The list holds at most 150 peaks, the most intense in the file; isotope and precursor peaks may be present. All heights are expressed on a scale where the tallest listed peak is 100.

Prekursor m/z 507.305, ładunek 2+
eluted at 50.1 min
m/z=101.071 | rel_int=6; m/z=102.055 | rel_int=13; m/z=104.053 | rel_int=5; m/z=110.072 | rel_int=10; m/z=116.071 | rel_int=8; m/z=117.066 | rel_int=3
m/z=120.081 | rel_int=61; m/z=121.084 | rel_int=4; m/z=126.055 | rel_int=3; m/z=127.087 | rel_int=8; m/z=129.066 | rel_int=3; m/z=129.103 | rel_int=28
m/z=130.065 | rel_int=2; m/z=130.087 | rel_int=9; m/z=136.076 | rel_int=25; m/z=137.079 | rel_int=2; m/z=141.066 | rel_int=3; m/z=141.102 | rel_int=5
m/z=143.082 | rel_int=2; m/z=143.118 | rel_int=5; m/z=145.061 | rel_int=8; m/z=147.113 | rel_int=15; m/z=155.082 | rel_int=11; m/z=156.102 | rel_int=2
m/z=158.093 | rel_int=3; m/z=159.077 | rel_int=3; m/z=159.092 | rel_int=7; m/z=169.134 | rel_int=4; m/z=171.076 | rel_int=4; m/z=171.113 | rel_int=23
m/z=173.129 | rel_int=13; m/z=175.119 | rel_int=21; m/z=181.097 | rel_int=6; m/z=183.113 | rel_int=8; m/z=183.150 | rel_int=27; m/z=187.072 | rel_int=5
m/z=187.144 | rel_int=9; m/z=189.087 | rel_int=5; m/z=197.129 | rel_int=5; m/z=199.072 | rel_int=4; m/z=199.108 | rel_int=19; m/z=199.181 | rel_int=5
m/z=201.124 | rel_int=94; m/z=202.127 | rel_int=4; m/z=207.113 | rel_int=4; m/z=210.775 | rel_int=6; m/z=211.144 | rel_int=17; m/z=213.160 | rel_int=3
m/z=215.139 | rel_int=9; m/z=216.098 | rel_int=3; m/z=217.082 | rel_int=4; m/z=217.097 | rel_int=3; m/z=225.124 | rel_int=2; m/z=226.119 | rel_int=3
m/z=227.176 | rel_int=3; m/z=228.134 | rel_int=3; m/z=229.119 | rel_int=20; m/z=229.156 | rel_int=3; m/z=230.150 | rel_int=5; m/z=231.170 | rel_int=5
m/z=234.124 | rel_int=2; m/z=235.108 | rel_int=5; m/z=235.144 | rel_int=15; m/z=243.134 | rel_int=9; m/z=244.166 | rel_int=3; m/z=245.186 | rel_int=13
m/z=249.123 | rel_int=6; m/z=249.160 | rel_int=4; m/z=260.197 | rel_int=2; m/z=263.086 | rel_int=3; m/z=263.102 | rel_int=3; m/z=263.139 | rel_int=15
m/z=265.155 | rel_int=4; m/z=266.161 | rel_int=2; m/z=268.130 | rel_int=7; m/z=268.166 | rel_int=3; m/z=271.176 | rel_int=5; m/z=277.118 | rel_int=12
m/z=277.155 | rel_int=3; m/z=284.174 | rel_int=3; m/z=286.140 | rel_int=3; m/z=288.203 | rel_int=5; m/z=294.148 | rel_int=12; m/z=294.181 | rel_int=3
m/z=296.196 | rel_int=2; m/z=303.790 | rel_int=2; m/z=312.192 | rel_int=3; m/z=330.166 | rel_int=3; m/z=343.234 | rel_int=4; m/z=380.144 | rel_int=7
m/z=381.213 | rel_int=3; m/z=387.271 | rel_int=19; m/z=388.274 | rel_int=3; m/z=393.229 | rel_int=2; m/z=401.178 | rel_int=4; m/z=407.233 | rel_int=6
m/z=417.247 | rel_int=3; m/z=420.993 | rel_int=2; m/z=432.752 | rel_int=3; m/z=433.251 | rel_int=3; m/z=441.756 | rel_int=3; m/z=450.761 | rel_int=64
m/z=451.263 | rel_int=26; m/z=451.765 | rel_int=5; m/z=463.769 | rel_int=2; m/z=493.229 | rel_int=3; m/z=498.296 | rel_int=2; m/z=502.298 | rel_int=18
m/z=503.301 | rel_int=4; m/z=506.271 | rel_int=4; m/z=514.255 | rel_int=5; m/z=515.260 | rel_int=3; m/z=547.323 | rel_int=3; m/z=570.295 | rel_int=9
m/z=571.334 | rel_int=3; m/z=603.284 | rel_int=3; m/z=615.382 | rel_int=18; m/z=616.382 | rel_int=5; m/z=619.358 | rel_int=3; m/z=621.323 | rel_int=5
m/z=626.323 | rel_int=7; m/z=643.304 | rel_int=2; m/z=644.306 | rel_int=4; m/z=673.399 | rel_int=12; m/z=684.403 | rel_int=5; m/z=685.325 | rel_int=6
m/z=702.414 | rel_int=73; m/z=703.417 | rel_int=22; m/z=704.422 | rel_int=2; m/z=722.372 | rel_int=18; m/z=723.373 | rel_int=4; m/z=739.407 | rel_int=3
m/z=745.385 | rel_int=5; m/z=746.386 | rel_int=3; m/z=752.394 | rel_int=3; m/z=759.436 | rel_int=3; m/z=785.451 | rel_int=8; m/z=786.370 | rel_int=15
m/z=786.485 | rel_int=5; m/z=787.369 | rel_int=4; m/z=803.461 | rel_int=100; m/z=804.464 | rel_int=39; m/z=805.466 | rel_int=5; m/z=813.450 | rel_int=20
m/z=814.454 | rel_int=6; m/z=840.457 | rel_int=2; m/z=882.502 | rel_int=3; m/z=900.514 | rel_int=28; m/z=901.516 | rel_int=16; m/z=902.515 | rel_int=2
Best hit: LPTSLDVLR
Estimated confidence: near certain, 99%
Theoretical neutral mass: 1012.5917 Da
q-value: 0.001
Stretches of unproven order: none
Labelled peaks:
158.093  y1-NH3
175.119  y1
183.150  a2
211.144  b2
268.130  int(PTS-H2O)
271.176  y2-NH3
286.140  int(PTS)
288.203  y2
294.181  b3-H2O
312.192  b3
381.213  b4-H2O
387.271  y3
388.274  y3 M+1
393.229  y7-H2O^2
441.756  y8-H2O^2
450.761  y8^2
451.263  y8^2 M+1
451.765  y8^2 M+2
498.296  precursor-H2O^2
502.298  y4
503.301  y4 M+1
615.382  y5
616.382  y5 M+1
684.403  y6-H2O
702.414  y6
703.417  y6 M+1
704.422  y6 M+2
785.451  y7-H2O
803.461  y7
804.464  y7 M+1
805.466  y7 M+2
882.502  y8-H2O
900.514  y8
901.516  y8 M+1
902.515  y8 M+2

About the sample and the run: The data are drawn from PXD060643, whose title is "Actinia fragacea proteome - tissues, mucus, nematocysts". Sample source (organism): Actinia fragacea. Recorded for this sample: extract: SDT buffer protein extract, trypsin digest. Protein cleavage by trypsin. Mass spectrometer: Q Exactive HF. Fragmentation method: HCD.